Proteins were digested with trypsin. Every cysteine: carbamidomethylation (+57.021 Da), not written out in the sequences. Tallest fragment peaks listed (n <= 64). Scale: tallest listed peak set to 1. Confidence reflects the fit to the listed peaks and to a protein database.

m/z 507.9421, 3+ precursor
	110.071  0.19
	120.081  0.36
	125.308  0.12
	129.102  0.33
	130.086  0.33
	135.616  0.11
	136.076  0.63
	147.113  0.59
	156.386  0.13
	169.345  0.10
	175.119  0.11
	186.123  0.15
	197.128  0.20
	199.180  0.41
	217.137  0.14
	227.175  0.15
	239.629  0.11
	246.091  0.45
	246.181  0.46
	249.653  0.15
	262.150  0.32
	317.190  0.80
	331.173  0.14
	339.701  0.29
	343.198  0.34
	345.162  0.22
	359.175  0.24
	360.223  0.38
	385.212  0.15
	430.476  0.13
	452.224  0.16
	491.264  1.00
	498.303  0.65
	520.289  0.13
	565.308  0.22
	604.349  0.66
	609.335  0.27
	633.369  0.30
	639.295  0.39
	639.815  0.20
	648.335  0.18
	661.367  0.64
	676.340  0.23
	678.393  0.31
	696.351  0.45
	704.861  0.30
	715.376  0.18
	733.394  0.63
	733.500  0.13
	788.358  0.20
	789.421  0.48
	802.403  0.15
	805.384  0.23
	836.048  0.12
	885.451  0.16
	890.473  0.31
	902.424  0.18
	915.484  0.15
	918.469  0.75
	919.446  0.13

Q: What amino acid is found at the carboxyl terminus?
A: Lysine, K.

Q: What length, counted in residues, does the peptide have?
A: It contains 12 residues.

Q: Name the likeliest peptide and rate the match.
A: LLRDYQELMNVK - 99%

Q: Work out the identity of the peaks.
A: y4 491.264, b7 918.469, y5 604.349, b4 498.303, b5 661.367, y6 733.394, imm. Y 136.076, y1 147.113, b6 789.421, y2 246.181, y11-NH3++ 696.351, int. MN 246.091, a2 199.180, y3 360.223, y3-NH3 343.198, y1-NH3 130.086, y1-H2O 129.102, a7 890.473, y11++ 704.861, a5 633.369, int. LMN 359.175, y10-NH3++ 639.815, y6-H2O 715.376, b4++ 249.653, b2 227.175

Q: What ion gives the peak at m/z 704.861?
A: Identity of m/z 704.861: y11++ - the last 11 residues (LRDYQELMNVK), charge 2+.